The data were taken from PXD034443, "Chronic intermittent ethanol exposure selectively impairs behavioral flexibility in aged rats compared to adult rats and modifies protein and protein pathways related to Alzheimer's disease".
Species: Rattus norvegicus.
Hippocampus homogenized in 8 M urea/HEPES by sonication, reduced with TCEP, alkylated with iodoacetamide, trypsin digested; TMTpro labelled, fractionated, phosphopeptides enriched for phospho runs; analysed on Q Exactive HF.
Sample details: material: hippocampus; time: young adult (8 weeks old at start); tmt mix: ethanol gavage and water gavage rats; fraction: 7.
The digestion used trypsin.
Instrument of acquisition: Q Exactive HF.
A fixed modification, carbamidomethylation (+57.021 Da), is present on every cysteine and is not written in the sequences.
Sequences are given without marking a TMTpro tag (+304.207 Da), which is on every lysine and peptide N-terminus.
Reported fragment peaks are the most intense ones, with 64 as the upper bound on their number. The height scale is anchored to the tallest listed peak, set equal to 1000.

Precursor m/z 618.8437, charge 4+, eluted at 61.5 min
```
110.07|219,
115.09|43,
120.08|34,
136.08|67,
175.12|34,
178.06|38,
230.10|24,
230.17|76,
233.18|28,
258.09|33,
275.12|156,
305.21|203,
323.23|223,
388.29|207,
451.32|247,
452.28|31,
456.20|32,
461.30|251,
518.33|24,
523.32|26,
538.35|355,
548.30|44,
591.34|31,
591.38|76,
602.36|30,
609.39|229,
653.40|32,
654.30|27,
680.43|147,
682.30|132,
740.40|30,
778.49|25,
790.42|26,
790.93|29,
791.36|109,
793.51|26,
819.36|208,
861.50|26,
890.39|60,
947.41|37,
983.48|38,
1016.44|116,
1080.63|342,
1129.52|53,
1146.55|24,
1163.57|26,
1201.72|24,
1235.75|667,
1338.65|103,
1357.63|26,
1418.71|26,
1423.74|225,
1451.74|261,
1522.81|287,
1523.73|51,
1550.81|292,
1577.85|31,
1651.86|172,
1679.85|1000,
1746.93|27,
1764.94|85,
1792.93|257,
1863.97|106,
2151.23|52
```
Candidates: {"Q(-nh3)GMRPEHAGSLVELAASK": "30%"}
Precursor neutral mass: 2471.346 Da
Marked peaks:
451.32 y1+
538.35 y2+
609.39 y3+
680.43 y4+
793.51 y5+
1338.65 b10+
1451.74 b11+
1550.81 b12+
1679.85 b13+
1792.93 b14+
1863.97 b15+
591.38 y3-H2O+
602.36 y9-H2O++
1423.74 a11+
1522.81 a12+
1651.86 a13+
1764.94 a14+
110.07 Imm-H
305.21 intact tag